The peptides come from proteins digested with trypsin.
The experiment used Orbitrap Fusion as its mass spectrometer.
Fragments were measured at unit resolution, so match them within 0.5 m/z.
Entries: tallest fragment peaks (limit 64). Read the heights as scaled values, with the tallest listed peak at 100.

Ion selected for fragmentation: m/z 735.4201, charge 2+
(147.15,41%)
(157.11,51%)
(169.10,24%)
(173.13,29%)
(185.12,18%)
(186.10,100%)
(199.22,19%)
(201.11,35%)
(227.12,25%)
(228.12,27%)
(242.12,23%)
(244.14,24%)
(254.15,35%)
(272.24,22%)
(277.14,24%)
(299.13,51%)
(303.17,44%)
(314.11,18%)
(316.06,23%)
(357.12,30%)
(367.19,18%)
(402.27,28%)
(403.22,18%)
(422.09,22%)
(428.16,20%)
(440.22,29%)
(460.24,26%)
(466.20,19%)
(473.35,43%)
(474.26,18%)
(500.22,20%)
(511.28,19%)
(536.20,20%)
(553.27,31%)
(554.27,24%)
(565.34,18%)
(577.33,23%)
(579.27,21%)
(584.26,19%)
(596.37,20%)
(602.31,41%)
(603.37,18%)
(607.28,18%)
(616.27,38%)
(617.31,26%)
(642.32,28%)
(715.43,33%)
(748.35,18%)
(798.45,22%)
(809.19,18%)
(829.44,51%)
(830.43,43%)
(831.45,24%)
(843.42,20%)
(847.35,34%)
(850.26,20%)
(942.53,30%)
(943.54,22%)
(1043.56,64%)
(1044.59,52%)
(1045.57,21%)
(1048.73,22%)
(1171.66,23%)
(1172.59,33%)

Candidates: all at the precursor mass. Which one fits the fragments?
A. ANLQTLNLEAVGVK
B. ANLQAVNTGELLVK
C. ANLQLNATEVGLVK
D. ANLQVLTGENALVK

A, sequence ANLQTLNLEAVGVK.

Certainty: 99%
Ions assigned:
y1: 147.15
b2-NH3: 169.10
b2: 186.10
y2-H2O: 228.12
b3: 299.13
y3: 303.17
y4: 402.27
y5: 473.35
y5 iso1: 474.26
a5: 500.22
b5-NH3: 511.28
y6: 602.31
y6 iso1: 603.37
y7: 715.43
y8: 829.44
y9: 942.53
y9 iso1: 943.54
y10: 1043.56
y10 iso1: 1044.59
y11: 1171.66